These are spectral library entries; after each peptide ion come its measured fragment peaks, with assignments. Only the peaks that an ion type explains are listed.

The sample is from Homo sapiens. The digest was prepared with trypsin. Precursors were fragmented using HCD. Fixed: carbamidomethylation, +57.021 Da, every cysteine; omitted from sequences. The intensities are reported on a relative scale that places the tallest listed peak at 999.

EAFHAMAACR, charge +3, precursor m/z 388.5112
• 538.244  999 <b5-H2O>
• 477.227  817 <y4>
• 406.189  655 <y3>
• 467.207  626 <b4-H2O>
• 335.152  448 <y2>
• 110.072  382 <Imm-H>
• 679.305  322 <y6>
• 120.082  249 <Imm-F>
• 669.285  248 <b6-H2O>
• 175.121  230 <y1>
• 104.054  183 <Imm-M>
• 285.137  172 <internal FH>
• 608.269  165 <y5>
• 408.686  160 <y7++>
• 318.125  154 <y2-NH3>
• 102.056  79 <a1>
• 356.172  77 <internal AFH>
• 740.322  75 <b7-H2O>
• 143.082  73 <internal AA>
• 133.044  72 <Imm-C(cam)>
• 158.093  64 <y1-NH3>
• 257.141  63 <internal FH-CO>
• 209.105  62 <internal HA>
• 115.088  52 <internal AA-CO>
• 173.093  51 <a2>
• 482.219  51 <y8++>
• 232.077  40 <internal AC>
• 239.116  37 <y4++>
Chance of being right: 99%